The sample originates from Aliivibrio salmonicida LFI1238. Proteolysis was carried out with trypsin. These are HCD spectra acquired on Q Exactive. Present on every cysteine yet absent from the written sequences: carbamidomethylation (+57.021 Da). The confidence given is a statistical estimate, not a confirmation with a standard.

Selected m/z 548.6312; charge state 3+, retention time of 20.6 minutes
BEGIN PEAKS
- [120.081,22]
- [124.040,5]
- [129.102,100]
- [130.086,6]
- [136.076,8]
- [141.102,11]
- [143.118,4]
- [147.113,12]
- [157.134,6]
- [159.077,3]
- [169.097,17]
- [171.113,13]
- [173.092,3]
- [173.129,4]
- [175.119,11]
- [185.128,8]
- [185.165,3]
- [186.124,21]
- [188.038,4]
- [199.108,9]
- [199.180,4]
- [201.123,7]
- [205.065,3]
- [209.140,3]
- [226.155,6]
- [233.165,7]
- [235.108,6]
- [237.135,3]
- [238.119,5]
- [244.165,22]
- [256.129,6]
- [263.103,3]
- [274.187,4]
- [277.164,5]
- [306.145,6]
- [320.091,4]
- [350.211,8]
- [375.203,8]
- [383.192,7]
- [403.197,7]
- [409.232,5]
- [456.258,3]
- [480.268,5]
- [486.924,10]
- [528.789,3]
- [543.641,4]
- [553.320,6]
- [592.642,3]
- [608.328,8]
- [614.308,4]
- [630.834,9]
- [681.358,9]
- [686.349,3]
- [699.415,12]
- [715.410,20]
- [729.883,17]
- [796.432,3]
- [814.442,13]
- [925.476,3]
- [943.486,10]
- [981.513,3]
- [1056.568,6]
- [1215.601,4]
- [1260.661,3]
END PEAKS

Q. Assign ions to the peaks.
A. y1 +K at 147.113; y2 +P at 244.165; y6 at 699.415; y6++ at 350.211; y7 +N[Deamidated] at 814.442; y8 +E at 943.486; y9 +L at 1056.568; y9++ at 528.789; y11 +GF at 1260.661; y11++ at 630.834; y12++ +T at 681.358; y13++ +P at 729.883; y13+++ at 486.924; b2 +GK at 186.124; y1-H2O at 129.102; y1-NH3 at 130.086; y2-H2O at 226.155; y7-H2O at 796.432; y8-H2O at 925.476; b2-NH3 at 169.097; internal-PTG-H2O at 238.119; internal-PTG at 256.129; internal-TGF at 306.145; internal-PTGF at 403.197; internal-GREL at 456.258; imm F at 120.081

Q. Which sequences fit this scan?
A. GKPTGFLEN[Deamidated]GRELPK
Certainty: 99%